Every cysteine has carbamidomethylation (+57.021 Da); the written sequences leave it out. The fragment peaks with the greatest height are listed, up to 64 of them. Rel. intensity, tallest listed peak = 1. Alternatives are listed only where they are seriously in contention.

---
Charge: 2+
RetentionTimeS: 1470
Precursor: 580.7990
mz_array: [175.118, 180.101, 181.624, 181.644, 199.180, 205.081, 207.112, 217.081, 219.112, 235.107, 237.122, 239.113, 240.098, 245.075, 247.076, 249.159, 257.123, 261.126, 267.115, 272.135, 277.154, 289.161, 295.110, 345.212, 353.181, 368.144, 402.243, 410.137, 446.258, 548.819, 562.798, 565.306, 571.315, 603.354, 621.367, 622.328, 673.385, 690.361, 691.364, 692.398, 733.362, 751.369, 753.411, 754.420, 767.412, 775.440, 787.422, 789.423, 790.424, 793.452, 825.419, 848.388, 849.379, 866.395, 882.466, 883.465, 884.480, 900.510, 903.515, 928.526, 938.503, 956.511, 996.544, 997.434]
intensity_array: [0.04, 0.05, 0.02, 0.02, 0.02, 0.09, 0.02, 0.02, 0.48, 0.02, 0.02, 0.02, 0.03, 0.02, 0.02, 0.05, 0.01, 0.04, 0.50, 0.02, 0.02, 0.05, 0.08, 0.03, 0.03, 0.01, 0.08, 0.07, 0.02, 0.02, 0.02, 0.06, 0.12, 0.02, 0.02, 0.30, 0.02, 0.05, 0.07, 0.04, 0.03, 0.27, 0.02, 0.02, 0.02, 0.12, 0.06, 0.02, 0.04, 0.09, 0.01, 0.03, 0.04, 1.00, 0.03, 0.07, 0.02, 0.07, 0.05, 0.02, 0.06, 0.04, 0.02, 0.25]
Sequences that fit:
* LIAHSVATYAD - moderate, 65%
Assignments: {"205.081": "y2 +AD", "368.144": "y3 +Y", "621.367": "b6", "692.398": "b7 +A", "793.452": "b8 +T", "956.511": "b9 +Y", "603.354": "b6-18", "775.440": "b8-18", "938.503": "b9-18", "199.180": "a2"}

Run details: This sample is of Saccharomyces cerevisiae origin. Conditions of this sample: strain: BY4741; material: isolated vacuoles; genotype: vps35 deletion; time: stationary phase. The enzyme used for digestion was trypsin. Data were collected with HCD fragmentation on Orbitrap Eclipse.